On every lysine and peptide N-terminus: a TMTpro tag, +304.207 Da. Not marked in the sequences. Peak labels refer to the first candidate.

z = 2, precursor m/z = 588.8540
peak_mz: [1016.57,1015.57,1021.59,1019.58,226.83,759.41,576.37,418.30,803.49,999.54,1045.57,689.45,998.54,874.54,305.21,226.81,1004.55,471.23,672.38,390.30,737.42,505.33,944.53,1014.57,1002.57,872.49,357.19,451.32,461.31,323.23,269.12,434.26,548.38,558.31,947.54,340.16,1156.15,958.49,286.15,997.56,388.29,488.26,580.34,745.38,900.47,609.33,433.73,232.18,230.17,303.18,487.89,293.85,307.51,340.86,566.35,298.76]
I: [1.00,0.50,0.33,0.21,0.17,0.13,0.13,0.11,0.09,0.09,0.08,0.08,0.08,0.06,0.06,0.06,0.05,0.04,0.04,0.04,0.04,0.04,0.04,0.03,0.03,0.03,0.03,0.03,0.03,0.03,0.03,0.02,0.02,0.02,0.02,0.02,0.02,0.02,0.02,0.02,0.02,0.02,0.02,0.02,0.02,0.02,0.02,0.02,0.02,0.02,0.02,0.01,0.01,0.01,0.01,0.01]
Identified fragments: [(286.15, "y(2)-NH3+"), (303.18, "y(2)+"), (305.21, "cleaved tag"), (357.19, "y(3)-NH3+"), (390.30, "a(1)+"), (418.30, "b(1)+"), (471.23, "y(4)-NH3+"), (488.26, "y(4)+"), (505.33, "b(2)+"), (548.38, "a(3)+"), (576.37, "b(3)+"), (580.34, "parent-NH3++"), (672.38, "y(6)+"), (689.45, "b(4)+"), (759.41, "y(7)+"), (803.49, "b(5)+"), (874.54, "b(6)+")]
Leading candidate: ISALNAQR
Confidence: 0.50
Lower-ranked matches: ISAINAQR [0.50]
These differ only by I and L, which have the same mass.

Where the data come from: Protein digestion was performed with trypsin. The peptides were measured on Orbitrap Fusion Lumos.